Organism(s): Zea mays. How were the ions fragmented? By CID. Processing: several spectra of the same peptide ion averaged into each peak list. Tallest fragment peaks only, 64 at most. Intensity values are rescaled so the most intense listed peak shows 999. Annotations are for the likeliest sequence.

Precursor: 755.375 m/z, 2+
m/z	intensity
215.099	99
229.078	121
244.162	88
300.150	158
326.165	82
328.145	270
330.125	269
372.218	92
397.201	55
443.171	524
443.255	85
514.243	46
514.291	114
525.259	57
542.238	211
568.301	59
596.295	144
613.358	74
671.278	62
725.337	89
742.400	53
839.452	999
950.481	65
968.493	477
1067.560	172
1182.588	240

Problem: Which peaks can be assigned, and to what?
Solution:
215.099	int. DV
229.078	b2
244.162	y2
300.150	a3
326.165	int. VEP
328.145	b3
330.125	int. DVD
372.218	y4
397.201	int. PEVA
443.171	b4
443.255	y5
514.243	a5
514.291	y6
525.259	int. PEVAAG
542.238	b5
613.358	y7
671.278	b6
742.400	y8
839.452	y9
950.481	y10-H2O
968.493	y10
1067.560	y11
1182.588	y12

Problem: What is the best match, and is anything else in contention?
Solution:
* (+42.01)-ADVDVEPEVAAGAPK (confidence 99%)

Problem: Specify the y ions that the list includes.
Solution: y2, y4, y5, y6, y7, y8, y9, y10, y11 and y12.

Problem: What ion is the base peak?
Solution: mz=839.452; ion=y9; description=the last 9 residues (PEVAAGAPK), charge 1+

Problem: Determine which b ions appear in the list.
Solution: b2, b3, b4, b5 and b6.

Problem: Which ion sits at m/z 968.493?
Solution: The ion y10 accounts for m/z 968.493: the last 10 residues (EPEVAAGAPK), charge 1+.